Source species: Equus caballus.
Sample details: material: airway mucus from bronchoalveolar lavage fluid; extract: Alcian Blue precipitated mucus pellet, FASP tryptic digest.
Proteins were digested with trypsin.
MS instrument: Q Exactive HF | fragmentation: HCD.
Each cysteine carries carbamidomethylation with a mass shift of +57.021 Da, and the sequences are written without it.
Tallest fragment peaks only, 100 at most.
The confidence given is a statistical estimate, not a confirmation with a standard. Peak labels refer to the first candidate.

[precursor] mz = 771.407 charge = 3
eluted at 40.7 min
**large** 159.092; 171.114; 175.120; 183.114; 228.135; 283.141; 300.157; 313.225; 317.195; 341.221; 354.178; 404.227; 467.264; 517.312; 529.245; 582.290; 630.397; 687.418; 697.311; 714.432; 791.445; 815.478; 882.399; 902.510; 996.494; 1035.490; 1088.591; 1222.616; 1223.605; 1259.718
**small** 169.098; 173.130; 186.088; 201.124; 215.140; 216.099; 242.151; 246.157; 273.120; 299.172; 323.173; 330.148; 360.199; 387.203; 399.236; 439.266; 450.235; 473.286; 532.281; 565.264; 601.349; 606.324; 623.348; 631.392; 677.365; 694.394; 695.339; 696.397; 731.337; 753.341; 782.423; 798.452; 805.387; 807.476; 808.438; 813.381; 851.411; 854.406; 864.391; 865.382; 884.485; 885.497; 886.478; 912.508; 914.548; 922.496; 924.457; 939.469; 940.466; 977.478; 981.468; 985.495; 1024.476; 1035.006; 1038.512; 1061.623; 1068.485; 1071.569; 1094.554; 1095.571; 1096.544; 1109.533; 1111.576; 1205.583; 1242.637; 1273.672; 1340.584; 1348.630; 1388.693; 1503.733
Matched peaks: 175.120 (y1) | 300.157 (b3) | 360.199 (y3) | 473.286 (y4) | 601.349 (y5) | 694.394 (y12++) | 714.432 (y6) | 731.337 (b7) | 791.445 (y14++) | 914.548 (y8) | 1035.490 (b10-H2O) | 1061.623 (y9) | 1259.718 (y11)
Best match: TTPMTAQPPQPTFSLLQIGQR
Posterior probability: 0.90
Cleavages seen: 11 of 20
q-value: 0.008
Precursor neutral mass: 2311.199 Da